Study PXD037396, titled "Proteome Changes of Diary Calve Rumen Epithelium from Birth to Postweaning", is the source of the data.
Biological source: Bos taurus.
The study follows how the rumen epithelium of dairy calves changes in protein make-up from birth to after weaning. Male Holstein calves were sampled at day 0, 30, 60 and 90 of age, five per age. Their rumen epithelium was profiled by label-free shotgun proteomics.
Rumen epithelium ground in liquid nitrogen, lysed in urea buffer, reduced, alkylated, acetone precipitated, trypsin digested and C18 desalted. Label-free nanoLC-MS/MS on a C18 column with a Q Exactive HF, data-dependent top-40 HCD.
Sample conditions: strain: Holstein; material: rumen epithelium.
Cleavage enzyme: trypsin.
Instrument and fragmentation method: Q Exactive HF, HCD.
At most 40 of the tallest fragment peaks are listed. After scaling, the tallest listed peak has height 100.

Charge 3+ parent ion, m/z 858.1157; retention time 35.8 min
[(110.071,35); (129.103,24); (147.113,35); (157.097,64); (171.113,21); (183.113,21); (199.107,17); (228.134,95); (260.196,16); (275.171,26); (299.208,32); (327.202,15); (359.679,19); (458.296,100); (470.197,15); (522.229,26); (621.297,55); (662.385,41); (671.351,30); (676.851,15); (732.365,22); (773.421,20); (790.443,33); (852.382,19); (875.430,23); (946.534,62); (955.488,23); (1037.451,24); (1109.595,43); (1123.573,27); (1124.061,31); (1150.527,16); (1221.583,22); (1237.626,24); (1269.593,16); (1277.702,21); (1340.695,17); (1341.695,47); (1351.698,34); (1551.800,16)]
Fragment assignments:
147.113 → y1 +K
260.196 → y2 +I
458.296 → y4 +PT
662.385 → y6 +GF
790.443 → y7 +Q
946.534 → y9 +GV
1109.595 → y10 +Y
1351.698 → y13 +GGQ
157.097 → b2 +VG
228.134 → b3 +A
327.202 → b4 +V
732.365 → b15(2+)
773.421 → y7-NH3
875.430 → b9-H2O
129.103 → a2
299.208 → a4
171.113 → int AV
199.107 → int PT
110.071 → imm H
Peptide: VGAVDADKHQSLGGQYGVQGFPTIK (strong)
Modifications: none
Chemical formula: C114H178N32O36
Precursor mass error: +6.7 ppm
Backbone bonds with an ion: 11 of 24
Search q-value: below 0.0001
Protein: Protein disulfide-isomerase A6 (PDIA6, A6QNL5)
Position in protein: 91-115
Taxon: Bos taurus
Neutral mass: 2571.325 Da
Order not shown by the fragments: V1-G2, D5-L12, G13-Q15, G17-V18, G20-F21, P22-T23